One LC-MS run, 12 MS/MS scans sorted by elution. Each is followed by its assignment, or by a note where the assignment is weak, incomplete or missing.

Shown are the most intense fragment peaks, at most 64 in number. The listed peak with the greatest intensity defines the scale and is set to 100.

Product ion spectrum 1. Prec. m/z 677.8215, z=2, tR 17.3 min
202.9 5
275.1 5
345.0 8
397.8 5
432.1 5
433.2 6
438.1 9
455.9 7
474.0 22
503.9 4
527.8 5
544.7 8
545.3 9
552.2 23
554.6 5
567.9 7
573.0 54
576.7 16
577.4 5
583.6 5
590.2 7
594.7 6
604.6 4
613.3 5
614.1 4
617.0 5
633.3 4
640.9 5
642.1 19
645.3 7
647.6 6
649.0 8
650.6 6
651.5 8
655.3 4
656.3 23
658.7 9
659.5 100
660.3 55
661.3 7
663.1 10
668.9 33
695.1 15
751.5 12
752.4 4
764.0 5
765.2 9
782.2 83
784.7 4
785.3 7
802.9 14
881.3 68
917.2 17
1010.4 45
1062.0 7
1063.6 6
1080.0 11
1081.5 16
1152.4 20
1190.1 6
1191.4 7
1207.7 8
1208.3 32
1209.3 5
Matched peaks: b2 202.9; y2 275.1; b4 345.0; y3 438.1; b5-H2O 455.9; b5 474.0; y4 552.2; b6 573.0; y10²⁺ 576.7; y11²⁺ 642.1; b7-H2O 656.3; y5-H2O 663.1; p-H2O²⁺ 668.9; y6-NH3 765.2; y6 782.2; b8-H2O 785.3; y7 881.3; b9 917.2; y8 1010.4; y9 1081.5; y10 1152.4; b11-NH3 1191.4; b11 1208.3; b11 iso1 1209.3
First choice: AMAAEVTENYQK [0.99]
Modified residues: none | Observed mass: 1353.628 Da | Order not shown by the fragments: T7-E8

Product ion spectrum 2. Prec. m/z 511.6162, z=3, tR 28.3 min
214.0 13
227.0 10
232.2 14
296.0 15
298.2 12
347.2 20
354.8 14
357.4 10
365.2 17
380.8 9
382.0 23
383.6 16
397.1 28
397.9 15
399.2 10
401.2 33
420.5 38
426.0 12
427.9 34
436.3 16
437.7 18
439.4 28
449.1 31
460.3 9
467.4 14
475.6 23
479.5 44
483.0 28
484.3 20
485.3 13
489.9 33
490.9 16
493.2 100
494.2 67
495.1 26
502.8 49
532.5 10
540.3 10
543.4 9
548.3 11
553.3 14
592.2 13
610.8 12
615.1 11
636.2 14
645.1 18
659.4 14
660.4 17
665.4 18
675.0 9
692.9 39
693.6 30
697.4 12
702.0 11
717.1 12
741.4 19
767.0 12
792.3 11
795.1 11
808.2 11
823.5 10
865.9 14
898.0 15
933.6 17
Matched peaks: y7²⁺ 347.2; b8²⁺ 420.5; b9²⁺ 449.1; y6 636.2; y13²⁺ 659.4; b13²⁺ 665.4; b7 741.4; y8 792.3
First choice: SKQQIGVVGMAVMGK [0.85]; or another sequence or form [0.15]
Modified residues: none | Observed mass: 1531.827 Da | Order not shown by the fragments: S1-K2, Q3-V7, M10-M13, G14-K15

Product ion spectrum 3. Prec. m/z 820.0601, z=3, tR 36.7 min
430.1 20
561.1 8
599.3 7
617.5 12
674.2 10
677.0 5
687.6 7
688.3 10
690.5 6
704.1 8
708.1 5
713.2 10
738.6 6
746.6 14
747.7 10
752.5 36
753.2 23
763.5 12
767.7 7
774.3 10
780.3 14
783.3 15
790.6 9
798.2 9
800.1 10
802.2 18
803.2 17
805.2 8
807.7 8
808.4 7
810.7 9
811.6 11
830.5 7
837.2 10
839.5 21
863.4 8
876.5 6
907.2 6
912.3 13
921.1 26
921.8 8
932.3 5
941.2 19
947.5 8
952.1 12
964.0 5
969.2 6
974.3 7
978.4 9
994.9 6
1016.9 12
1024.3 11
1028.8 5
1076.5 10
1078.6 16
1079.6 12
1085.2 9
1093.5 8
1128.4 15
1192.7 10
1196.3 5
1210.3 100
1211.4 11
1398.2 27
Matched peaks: y5-H2O 599.3; y5 617.5; b6-NH3 688.3; b7-H2O or b16-H2O²⁺ 774.3; y6 780.3; b16²⁺ 783.3; b8 863.4; y7-NH3 876.5; b18²⁺ 921.8; b19²⁺ 978.4; y9-NH3 or b21-H2O²⁺ 1076.5; y9 1093.5
First choice: DAKM(+15.99)QDSATGSGSIEAIYNTINR [0.90]
Modified residues: oxidation on M4 | Observed mass: 2457.158 Da | Order not shown by the fragments: D1-A8, T9-I14, E15-A16, T20-R23

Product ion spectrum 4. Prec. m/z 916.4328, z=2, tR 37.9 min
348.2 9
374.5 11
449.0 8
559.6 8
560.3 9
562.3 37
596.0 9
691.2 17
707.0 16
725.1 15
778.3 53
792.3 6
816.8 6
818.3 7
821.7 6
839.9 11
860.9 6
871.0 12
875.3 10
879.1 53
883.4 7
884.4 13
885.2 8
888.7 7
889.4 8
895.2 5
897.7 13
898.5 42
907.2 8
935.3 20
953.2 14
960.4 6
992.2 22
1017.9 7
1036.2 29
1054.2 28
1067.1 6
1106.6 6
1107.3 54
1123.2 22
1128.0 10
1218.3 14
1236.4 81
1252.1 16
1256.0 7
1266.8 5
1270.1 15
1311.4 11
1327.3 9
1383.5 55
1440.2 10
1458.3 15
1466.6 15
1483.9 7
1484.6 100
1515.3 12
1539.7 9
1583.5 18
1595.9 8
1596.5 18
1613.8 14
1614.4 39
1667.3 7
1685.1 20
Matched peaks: b4 449.0; y6 562.3; b5 596.0; y7 691.2; b6-H2O 707.0; b6 725.1; y8 778.3; y15²⁺ 792.3; b7 839.9; y9 879.1; p-H2O²⁺ 907.2; b8-H2O 935.3; b8 953.2; y10 992.2; b9-H2O 1036.2; b9 1054.2; y11 1107.3; b10-H2O 1123.2; y12-H2O 1218.3; y12 1236.4; b11 1270.1; b12 1327.3; y13 1383.5; b13 1458.3; y14-H2O 1466.6; y14 1484.6; b14 1515.3; y15 1583.5; b15-H2O 1596.5; b15 1614.4
First choice: M(+15.99)TVTFEDLTSEGMGVAK [0.99]
Modified residues: oxidation on M1 | Observed mass: 1830.851 Da | Order not shown by the fragments: M1-T2, A16-K17

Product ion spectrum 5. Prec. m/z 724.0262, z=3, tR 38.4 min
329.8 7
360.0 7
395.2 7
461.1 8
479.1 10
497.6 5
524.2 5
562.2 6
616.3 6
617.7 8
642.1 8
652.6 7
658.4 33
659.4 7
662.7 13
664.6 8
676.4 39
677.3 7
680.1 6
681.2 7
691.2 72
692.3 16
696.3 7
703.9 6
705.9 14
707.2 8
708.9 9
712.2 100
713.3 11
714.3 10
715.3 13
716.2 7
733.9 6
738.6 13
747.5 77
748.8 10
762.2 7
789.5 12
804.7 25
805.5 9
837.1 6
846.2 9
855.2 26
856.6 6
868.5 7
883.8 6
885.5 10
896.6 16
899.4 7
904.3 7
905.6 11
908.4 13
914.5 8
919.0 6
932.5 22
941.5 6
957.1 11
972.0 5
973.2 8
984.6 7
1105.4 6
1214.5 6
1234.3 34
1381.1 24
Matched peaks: y7²⁺ 395.2; y4 461.1; y5 562.2; y6-H2O 658.4; y6 676.4; y6 iso1 677.3; b12²⁺ 691.2; b13²⁺ 747.5; y7 789.5; b14²⁺ 804.7; y15²⁺ 908.4; b17-H2O²⁺ 932.5; b17²⁺ 941.5; b10 1105.4
First choice: GALLFTSHDYEFINTTANR [0.99]
Modified residues: none | Observed mass: 2169.057 Da | Order not shown by the fragments: G1-L4, F5-Y10, E11-F12, T16-A17, N18-R19

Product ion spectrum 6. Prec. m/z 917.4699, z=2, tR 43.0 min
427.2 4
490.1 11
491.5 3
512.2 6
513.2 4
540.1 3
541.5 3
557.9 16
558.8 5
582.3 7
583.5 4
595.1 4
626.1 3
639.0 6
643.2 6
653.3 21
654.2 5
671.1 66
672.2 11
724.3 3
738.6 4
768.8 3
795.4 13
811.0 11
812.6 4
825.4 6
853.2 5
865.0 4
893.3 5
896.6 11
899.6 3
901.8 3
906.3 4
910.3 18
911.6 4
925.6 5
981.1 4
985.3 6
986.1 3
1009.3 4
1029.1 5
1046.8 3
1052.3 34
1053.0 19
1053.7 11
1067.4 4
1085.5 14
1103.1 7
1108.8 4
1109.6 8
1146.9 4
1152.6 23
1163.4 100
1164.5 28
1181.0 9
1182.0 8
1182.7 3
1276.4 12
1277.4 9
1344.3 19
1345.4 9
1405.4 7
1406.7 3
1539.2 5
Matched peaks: y4 490.1; b5-H2O 540.1; b5 557.9; b5 iso1 558.8; y11²⁺ 582.3; a6 643.2; y5 or b6-H2O 653.3; b6 671.1; b6 iso1 672.2; y15²⁺ 795.4; b8 825.4; y7 853.2; y8-NH3 893.3; b9-H2O 906.3; y8 910.3; y9 1009.3; b11 1052.3; y11 1163.4; y11 iso1 1164.5; y12 1276.4; y12 iso1 1277.4; b13 1344.3; b13 iso1 1345.4; y13 1405.4
First choice: MLIAELPGVGAEYPMSR [0.99]
Modified residues: none | Observed mass: 1832.925 Da | Order not shown by the fragments: M1-L2, I3-A4, P7-G8, E12-Y13, P14-R17

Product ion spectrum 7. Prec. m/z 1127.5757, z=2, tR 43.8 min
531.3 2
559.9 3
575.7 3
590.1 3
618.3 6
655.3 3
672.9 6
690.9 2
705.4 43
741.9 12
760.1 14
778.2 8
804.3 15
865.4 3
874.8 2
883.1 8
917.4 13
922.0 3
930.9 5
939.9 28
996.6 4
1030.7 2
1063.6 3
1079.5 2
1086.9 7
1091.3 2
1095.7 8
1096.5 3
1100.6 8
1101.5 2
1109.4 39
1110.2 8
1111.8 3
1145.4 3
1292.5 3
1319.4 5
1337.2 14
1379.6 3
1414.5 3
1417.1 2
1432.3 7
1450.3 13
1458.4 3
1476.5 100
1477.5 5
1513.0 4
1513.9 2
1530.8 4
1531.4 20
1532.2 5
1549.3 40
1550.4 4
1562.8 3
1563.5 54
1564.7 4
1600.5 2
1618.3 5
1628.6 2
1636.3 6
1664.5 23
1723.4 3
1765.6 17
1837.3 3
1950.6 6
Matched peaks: y4 531.3; b5 590.1; y5 618.3; y6 705.4; b7-H2O 760.1; b7 778.2; y7 804.3; y16²⁺ 883.1; y8 917.4; y17²⁺ 939.9; b10-H2O 1091.3; b10 1109.4; y10 1145.4; y11 1292.5; b12-H2O 1319.4; b12 1337.2; y12 1379.6; b13 1450.3; y13-H2O 1458.4; y13 1476.5; y13 iso1 1477.5; b14-H2O 1531.4; b14-H2O iso1 1532.2; b14 1549.3; b14 iso1 1550.4; y14 1563.5; y14 iso1 1564.7; y15 1664.5; b16 1723.4; y16 1765.6; b18 1950.6
First choice: DFILTTSPSM(+15.99)DILVSSNLER [0.99]
Modified residues: oxidation on M10 | Observed mass: 2253.137 Da | Order not shown by the fragments: D1-I3, D11-I12, N17-L18, E19-R20

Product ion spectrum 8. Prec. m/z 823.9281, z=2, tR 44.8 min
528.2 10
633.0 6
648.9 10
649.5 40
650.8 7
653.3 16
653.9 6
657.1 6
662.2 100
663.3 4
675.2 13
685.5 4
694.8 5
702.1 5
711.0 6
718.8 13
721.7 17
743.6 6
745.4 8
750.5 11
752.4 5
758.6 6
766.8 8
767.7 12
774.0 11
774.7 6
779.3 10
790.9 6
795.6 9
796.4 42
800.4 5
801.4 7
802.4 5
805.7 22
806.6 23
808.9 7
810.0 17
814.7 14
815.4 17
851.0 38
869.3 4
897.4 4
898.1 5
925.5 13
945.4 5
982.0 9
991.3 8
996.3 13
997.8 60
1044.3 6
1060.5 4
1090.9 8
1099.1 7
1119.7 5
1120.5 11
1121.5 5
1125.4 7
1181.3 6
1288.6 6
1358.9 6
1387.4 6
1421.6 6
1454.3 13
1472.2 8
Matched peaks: y5 649.5; y11-H2O²⁺ 653.3; y11²⁺ 662.2; y12²⁺ 718.8; y6-NH3 779.3; y6 796.4; p-H2O²⁺ 814.7; y7 925.5; y8 996.3; y9 1125.4
First choice: (-17.03)-QVIPTEAEFPYTIR [0.99]
Modified residues: cyclisation to pyroglutamate on the N-terminus | Observed mass: 1645.842 Da | Order not shown by the fragments: Q1-V2, P4-T5, P10-R14

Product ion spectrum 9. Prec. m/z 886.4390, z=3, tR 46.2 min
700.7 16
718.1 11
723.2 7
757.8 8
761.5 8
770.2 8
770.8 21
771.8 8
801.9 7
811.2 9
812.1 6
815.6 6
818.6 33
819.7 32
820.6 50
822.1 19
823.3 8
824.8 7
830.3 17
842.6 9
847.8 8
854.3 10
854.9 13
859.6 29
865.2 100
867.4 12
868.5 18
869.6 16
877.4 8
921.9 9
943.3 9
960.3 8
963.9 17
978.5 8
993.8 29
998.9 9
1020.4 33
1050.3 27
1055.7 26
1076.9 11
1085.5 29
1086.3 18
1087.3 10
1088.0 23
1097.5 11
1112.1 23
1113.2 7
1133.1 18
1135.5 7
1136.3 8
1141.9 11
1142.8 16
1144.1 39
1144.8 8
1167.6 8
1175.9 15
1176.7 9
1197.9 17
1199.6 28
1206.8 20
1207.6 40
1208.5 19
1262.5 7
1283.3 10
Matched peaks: b7 815.6; y15²⁺ 921.9; y16²⁺ 978.5; y19²⁺ 1144.1; b20-H2O²⁺ 1167.6
First choice: NKQLAM(+15.99)LDM(+15.99)ILDFETEAREAMR [0.70]; or NKQLAM(+15.99)LDMILDFETEAREAM(+15.99)R [0.20]
The fragments leave the site open.
Observed mass: 2656.295 Da

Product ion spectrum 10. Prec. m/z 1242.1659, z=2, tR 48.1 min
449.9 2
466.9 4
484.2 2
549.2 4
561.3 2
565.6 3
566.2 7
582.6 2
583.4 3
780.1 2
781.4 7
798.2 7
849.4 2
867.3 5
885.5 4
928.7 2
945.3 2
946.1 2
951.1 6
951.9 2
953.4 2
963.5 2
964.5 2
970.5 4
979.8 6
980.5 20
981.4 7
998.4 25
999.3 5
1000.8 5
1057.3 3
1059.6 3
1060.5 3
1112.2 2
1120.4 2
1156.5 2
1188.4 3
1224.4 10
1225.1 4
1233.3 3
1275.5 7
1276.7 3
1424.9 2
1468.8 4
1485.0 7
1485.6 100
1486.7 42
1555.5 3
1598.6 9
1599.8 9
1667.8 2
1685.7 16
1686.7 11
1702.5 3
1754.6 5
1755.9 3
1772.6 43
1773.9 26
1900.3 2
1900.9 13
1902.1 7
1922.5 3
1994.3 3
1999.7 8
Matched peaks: b5-NH3 466.9; b5 484.2; y5 561.3; b6-NH3 566.2; b6 583.4; b8-H2O 780.1; b8 798.2; b9-H2O 867.3; b9 885.5; y17²⁺ 951.1; a10 970.5; b10-H2O 980.5; b10 998.4; b10 iso1 999.3; y9 1059.6; y10 1188.4; y11 1275.5; y11 iso1 1276.7; y13 1485.6; y13 iso1 1486.7; y14 1598.6; y14 iso1 1599.8; y15-H2O 1667.8; y15 1685.7; y15 iso1 1686.7; y16-H2O 1754.6; y16 1772.6; y17 1900.9; y17 iso1 1902.1; y18 1999.7
First choice: GNAQIVKSSIPLSEMFGYATTLR [0.99]
Modified residues: none | Observed mass: 2482.317 Da | Order not shown by the fragments: G1-I5, P11-L12, M15-Y18, A19-R23

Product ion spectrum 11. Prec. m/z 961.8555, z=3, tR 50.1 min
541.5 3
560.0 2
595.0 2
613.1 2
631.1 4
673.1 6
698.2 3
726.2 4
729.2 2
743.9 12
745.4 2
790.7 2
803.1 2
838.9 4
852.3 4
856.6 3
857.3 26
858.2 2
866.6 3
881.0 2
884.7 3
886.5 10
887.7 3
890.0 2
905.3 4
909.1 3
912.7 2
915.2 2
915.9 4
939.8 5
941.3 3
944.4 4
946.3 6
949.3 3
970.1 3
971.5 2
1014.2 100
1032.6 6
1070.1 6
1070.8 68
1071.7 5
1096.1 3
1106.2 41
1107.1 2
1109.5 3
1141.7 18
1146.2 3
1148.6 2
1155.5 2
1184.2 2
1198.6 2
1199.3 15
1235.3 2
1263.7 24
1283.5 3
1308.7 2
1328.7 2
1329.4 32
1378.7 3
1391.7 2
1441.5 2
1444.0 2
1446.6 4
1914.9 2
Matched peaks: b6 673.1; b7-H2O 726.2; b7 743.9; y14²⁺ 852.3; b8 857.3; b8 iso1 858.2; y23³⁺ 886.5; y15²⁺ 909.1; y17²⁺ 1014.2; y18²⁺ 1070.8; y19²⁺ 1106.2; y20²⁺ 1141.7; y21²⁺ 1199.3; y22²⁺ 1263.7; y11 1283.5; y23²⁺ 1329.4
First choice: LIMEDAAIIPLYQEAETQLRNPNLK [0.90]
Modified residues: none | Observed mass: 2882.545 Da | Order not shown by the fragments: I9-P10, Y12-E14, A15-K25

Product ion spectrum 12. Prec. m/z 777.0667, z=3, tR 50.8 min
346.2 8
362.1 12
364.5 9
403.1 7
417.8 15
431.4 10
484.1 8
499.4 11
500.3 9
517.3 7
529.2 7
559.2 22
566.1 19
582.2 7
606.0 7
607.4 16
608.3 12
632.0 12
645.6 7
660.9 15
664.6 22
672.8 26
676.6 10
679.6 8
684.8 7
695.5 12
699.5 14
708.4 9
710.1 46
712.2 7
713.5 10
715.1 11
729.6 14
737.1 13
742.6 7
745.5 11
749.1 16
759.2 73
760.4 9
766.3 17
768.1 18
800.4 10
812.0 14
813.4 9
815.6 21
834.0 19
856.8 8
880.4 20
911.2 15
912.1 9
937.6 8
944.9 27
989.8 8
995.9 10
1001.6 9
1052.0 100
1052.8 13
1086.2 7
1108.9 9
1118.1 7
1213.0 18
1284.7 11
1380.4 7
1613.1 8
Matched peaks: y5²⁺ 346.2; y6²⁺ 403.1; y9²⁺ 559.2; y11²⁺ 710.1; y12²⁺ 759.2; y14²⁺ 880.4; y17²⁺ 1052.0; y18²⁺ 1108.9
First choice: LLDDLELVDWPESIKEMQR [0.99]
Modified residues: none | Observed mass: 2328.178 Da | Order not shown by the fragments: D3-L5, E6-L7, D9-W10, P11-S13, K15-R19

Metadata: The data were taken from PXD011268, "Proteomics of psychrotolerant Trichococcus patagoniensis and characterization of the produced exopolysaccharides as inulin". Sample: Trichococcus patagoniensis. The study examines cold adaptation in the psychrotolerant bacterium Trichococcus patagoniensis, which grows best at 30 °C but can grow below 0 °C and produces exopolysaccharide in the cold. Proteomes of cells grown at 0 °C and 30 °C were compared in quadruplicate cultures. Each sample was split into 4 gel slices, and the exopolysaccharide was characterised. Conditions of this sample: strain: DSM 18806T; material: cells; treatment: growth at 0 °C; extract: French press lysate, in-gel tryptic digest; fraction: gel slice b. Proteins were proteolysed with trypsin. Instrument = LTQ Orbitrap; fragmentation = CID. Fragment tolerance: 0.5 m/z.